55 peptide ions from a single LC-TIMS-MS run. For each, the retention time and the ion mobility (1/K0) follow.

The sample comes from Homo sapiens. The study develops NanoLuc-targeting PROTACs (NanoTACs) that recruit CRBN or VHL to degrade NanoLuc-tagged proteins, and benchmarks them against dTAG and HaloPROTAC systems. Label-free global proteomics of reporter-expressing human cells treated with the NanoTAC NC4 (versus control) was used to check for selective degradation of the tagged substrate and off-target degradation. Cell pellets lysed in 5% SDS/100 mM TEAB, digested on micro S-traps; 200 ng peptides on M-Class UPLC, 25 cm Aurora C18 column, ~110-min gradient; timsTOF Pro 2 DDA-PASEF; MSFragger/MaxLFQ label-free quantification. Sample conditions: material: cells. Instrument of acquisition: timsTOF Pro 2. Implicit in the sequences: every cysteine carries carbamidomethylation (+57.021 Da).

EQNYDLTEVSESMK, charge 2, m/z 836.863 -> 1/K0 1.047, RT 71.9 min
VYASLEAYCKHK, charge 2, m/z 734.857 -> 1/K0 0.980, RT 52.5 min
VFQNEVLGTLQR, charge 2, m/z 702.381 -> 1/K0 0.979, RT 76.0 min
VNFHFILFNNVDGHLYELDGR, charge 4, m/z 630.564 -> 1/K0 0.875, RT 102.5 min
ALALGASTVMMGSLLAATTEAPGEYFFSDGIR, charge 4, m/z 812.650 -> 1/K0 1.015, RT 118.5 min
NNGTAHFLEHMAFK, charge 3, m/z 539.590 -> 1/K0 0.799, RT 65.9 min
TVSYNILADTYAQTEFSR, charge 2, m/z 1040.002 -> 1/K0 1.189, RT 95.9 min
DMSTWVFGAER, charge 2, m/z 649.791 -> 1/K0 0.899, RT 92.1 min
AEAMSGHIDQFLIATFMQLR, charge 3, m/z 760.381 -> 1/K0 0.986, RT 112.6 min
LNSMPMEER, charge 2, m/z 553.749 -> 1/K0 0.838, RT 45.2 min
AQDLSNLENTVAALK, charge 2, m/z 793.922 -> 1/K0 1.017, RT 91.0 min
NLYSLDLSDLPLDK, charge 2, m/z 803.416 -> 1/K0 1.049, RT 101.9 min
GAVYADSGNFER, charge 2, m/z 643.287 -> 1/K0 0.908, RT 49.0 min
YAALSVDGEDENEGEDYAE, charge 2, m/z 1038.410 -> 1/K0 1.118, RT 78.6 min
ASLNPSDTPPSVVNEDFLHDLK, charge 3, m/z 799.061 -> 1/K0 0.994, RT 92.9 min
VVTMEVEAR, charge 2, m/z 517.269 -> 1/K0 0.832, RT 46.4 min
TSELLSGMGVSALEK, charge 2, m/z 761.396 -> 1/K0 0.995, RT 86.9 min
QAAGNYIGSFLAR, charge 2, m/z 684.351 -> 1/K0 0.943, RT 84.3 min
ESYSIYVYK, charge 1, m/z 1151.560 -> 1/K0 1.351, RT 64.9 min
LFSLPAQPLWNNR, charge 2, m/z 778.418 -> 1/K0 0.999, RT 97.1 min
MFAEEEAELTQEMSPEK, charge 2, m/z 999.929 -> 1/K0 1.124, RT 90.0 min
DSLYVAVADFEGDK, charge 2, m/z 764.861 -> 1/K0 0.998, RT 94.1 min
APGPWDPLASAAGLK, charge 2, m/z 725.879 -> 1/K0 0.974, RT 94.3 min
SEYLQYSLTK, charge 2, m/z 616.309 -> 1/K0 0.905, RT 64.4 min
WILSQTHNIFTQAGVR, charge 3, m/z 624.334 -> 1/K0 0.811, RT 89.3 min
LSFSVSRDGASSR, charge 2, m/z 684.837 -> 1/K0 0.941, RT 59.1 min
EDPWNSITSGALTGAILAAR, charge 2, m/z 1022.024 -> 1/K0 1.153, RT 108.7 min
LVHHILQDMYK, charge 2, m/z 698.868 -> 1/K0 0.989, RT 56.9 min
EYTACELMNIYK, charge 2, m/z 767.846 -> 1/K0 0.997, RT 88.1 min
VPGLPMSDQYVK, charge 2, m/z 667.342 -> 1/K0 0.973, RT 73.4 min
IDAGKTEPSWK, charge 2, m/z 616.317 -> 1/K0 0.903, RT 47.0 min
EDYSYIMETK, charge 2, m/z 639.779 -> 1/K0 0.921, RT 64.6 min
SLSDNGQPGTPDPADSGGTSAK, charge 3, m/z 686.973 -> 1/K0 0.840, RT 53.9 min
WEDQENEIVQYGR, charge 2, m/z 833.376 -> 1/K0 0.988, RT 68.9 min
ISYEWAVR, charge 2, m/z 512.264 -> 1/K0 0.832, RT 68.0 min
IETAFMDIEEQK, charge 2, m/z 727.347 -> 1/K0 0.973, RT 78.0 min
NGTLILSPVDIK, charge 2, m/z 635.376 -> 1/K0 0.929, RT 85.1 min
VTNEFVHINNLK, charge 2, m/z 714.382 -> 1/K0 0.987, RT 59.8 min
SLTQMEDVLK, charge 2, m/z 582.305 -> 1/K0 0.870, RT 74.8 min
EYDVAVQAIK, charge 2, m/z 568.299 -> 1/K0 0.847, RT 60.3 min
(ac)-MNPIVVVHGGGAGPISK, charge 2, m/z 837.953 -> 1/K0 1.093, RT 84.3 min
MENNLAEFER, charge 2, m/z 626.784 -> 1/K0 0.900, RT 61.1 min
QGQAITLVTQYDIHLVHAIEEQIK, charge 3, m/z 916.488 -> 1/K0 1.062, RT 110.4 min
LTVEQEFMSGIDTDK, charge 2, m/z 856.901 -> 1/K0 1.051, RT 92.0 min
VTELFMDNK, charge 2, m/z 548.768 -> 1/K0 0.854, RT 60.0 min
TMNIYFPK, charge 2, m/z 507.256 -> 1/K0 0.820, RT 70.4 min
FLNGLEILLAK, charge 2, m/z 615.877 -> 1/K0 0.910, RT 105.0 min
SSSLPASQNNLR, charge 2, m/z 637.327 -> 1/K0 0.907, RT 40.5 min
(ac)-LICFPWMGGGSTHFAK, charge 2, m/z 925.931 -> 1/K0 1.095, RT 56.9 min
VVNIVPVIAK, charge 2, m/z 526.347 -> 1/K0 0.844, RT 74.6 min
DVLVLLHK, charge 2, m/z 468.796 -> 1/K0 0.810, RT 66.8 min
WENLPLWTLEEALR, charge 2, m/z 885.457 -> 1/K0 1.078, RT 112.9 min
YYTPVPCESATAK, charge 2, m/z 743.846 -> 1/K0 0.977, RT 53.9 min
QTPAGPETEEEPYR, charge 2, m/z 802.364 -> 1/K0 0.972, RT 46.9 min
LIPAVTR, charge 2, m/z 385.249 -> 1/K0 0.731, RT 48.7 min